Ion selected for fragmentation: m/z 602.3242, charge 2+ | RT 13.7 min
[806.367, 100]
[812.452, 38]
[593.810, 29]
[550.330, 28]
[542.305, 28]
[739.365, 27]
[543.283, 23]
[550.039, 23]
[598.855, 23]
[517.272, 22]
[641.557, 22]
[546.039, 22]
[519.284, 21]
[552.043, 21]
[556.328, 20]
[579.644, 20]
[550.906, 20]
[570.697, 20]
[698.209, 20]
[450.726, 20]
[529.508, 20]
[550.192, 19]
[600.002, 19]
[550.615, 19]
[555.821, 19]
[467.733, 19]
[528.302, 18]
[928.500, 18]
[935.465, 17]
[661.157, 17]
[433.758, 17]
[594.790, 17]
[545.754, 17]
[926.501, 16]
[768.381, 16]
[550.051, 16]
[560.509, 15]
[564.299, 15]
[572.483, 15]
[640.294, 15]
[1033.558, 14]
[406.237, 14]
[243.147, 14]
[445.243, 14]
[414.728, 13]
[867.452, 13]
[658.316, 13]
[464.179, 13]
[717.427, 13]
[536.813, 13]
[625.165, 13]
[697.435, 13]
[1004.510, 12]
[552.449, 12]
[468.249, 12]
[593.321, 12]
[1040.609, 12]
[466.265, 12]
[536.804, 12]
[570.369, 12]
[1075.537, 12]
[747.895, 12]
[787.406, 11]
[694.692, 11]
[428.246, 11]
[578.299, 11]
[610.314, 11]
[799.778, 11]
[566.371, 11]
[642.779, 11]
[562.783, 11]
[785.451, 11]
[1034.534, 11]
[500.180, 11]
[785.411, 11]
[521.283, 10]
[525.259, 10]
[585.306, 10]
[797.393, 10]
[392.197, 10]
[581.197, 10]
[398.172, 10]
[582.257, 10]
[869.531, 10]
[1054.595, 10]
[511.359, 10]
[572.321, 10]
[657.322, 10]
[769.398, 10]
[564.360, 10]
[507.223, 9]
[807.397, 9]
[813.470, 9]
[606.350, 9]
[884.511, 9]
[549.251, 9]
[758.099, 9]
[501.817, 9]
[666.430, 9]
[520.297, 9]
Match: AVVKLEGDNKM
P(correct): 0.99
Alternatives: none
Calculated mass: 1202.6329 Da
Precursor error: +0.8 ppm
Intensity explained: 20%
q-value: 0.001
Source protein: Fatty acid-binding protein, liver (Fabp1, P12710)
Location: 81-91
Organism: Mus musculus
Interpreted peaks: y3 392.20, y4 507.22, y7 806.37, y8++ 467.73, y9++ 517.27, b5 511.36, b7 697.44, b8 812.45, b9 926.50, b10 1054.60, b10-NH3++ 519.28, parent-H2O++ 593.32, parent-NH3++ 593.81

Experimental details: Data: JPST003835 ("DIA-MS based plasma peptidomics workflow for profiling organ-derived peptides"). The sample material stems from Mus musculus. The sample: material: liver; extract: endogenous peptide extract. Keep in mind that nobody digested this sample with a protease before measuring it. Spectra were acquired on timsTOF HT.